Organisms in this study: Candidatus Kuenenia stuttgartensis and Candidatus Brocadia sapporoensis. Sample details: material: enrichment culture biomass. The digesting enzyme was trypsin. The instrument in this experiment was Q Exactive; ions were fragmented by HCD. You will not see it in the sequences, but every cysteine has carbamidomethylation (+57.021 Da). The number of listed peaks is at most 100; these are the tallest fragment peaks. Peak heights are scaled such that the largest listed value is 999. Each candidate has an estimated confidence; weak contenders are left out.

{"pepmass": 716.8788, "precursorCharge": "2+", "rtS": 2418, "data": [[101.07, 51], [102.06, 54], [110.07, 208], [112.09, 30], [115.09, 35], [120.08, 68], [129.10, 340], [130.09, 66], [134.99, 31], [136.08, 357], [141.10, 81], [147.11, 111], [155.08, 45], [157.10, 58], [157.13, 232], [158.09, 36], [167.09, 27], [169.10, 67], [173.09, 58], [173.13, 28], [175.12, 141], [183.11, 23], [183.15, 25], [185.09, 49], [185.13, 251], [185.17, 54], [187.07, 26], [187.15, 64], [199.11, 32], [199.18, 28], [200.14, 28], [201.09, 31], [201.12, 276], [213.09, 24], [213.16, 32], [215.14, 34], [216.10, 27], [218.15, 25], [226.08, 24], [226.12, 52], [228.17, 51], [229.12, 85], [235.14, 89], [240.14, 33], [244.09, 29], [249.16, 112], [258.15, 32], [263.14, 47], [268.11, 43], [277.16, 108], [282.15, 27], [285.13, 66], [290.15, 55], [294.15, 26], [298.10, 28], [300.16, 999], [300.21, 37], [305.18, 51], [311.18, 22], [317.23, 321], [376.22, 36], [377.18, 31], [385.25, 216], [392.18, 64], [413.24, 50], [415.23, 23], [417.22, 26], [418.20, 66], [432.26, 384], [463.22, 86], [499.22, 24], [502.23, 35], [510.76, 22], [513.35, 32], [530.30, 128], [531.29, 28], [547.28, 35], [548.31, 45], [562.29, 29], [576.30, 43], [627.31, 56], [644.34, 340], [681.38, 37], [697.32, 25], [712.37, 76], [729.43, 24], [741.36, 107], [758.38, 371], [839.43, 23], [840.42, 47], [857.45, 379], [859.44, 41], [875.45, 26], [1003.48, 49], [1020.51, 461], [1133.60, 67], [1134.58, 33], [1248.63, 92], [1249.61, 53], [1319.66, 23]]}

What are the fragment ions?
300.16 is b3; 1020.51 is y8; 432.26 is y3; 857.45 is y7; 758.38 is y6; 136.08 is Imm-Y; 644.34 is y5; 129.10 is y1-H2O; 317.23 is y2; 201.12 is internal-DI-CO; 185.13 is b2; 157.13 is a2; 385.25 is a4; 249.16 is internal-IY-CO; 147.11 is y1; 277.16 is internal-IY; 741.36 is y6-NH3; 1248.63 is y10; 235.14 is internal-YV-CO; 463.22 is internal-ADIY; 229.12 is internal-DI; 1133.60 is y9; 130.09 is y1-NH3; 392.18 is internal-DIY; 627.31 is y5-NH3; 413.24 is b4; 1003.48 is y8-NH3; 185.09 is internal-PD-CO; 840.42 is y7-NH3; 263.14 is internal-YV; 548.31 is a5; 576.30 is b5; 300.21 is y2-NH3; 376.22 is internal-IYV; 377.18 is internal-YVN; 282.15 is b3-H2O; 187.07 is internal-AD; 213.09 is internal-PD; 415.23 is y3-NH3; 1319.66 is y11; 510.76 is y8++

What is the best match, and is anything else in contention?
{"LADIYVNPDDR[Methyl]K": "90%"}

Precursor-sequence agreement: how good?
The theoretical value, m/z 716.8752, yields a relative error of +5.1 ppm.

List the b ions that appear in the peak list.
b2, b3, b4 and b5.

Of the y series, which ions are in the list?
y1, y2, y3, y5, y6, y7, y8, y9, y10 and y11.